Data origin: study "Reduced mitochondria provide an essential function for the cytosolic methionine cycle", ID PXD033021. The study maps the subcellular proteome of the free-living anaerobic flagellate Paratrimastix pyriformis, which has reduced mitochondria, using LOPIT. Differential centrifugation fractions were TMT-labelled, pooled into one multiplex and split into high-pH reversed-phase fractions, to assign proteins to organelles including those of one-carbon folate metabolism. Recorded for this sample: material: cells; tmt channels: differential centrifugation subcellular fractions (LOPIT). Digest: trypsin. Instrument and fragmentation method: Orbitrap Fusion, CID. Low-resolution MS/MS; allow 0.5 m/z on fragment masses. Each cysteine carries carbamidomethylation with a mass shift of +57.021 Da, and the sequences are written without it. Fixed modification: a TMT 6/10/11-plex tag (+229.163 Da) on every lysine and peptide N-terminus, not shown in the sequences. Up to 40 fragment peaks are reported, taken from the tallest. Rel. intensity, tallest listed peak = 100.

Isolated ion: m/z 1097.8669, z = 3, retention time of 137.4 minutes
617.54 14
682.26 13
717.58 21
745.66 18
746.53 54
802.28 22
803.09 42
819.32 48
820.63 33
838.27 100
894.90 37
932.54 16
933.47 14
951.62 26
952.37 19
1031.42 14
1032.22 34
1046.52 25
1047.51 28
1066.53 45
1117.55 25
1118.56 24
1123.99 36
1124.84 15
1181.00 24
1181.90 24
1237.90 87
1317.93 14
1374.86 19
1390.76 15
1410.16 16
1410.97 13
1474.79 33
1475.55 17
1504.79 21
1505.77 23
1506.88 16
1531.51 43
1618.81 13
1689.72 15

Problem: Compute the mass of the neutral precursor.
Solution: Neutral mass = 3 × (m/z − 1.00728) = 3290.579 Da.

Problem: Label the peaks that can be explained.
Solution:
mz,ion
617.54,b8^2
682.26,b9^2
717.58,b10^2
802.28,y7-NH3 or b12^2
819.32,y7
838.27,b13^2
894.90,b14^2
932.54,y8
951.62,b15^2
1031.42,b16^2
1046.52,y9
1117.55,y10
1123.99,b18^2
1181.00,b19^2
1390.76,y12
1410.16,b23^2
1504.79,y13
1505.77,y13 iso1

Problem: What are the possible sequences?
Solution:
  DFQSHNQFEAGLALNCLANICNAELGR: 99%

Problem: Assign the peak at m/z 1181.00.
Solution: The peak at m/z 1181.00 is the ion b19^2, which here means the first 19 residues (DFQSHNQFEAGLALNCLAN), charge 2+.

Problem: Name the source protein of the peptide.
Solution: AP-3 complex subunit delta (PAPYR_1973, A0ABQ9YMM5), residues 145 to 171.

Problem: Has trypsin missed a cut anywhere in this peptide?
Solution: None were missed.